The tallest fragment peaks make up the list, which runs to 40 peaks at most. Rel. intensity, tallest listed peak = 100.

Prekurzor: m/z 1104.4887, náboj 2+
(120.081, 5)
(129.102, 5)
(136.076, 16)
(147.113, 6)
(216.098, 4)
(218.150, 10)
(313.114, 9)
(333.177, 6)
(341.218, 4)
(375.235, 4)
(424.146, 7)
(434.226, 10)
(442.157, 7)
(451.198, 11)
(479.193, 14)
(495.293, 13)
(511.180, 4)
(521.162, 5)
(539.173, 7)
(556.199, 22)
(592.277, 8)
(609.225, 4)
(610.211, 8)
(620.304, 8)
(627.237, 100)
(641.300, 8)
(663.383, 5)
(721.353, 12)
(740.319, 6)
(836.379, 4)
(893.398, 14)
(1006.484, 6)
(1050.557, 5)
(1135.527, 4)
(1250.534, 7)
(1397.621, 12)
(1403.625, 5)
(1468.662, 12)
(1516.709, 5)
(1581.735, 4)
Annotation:
147.113  y(1) +K
218.150  y(2) +A
333.177  y(3) +D
434.226  y(4) +T
620.304  y(5) +W
721.353  y(6) +T
836.379  y(7) +D
893.398  y(8) +G
1006.484  y(9) +L
1135.527  y(10) +E
1397.621  y(12) +FD
1468.662  y(13) +A
1581.735  y(14) +L
442.157  b(4)
556.199  b(5) +N
627.237  b(6) +A
740.319  b(7) +L
129.102  y(1)-H2O
424.146  b(4)-H2O
539.173  b(5)-NH3
609.225  b(6)-H2O
610.211  b(6)-NH3
216.098  internal SQ
120.081  imm F
Match: [Gln->pyro-Glu]-QDSQNALAFDELGDTWTDAK, probability 0.99
Chemical formula: C95H138N24O37
Error: -1.2 ppm
Explained intensity: 69%
Cleavages seen: 15 of 19

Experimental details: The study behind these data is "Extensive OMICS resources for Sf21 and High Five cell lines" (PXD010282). Species listed for the study: Spodoptera frugiperda and Trichoplusia ni. Experimental condition: strain: Sf21; material: cells; extract: tryptic peptides, high pH reversed-phase prefractionated; method: MaxQuant Andromeda peak list, HCD FTMS. The enzyme used for digestion was trypsin. Where isotope peaks gave a fragment's charge, it was converted to its singly charged m/z.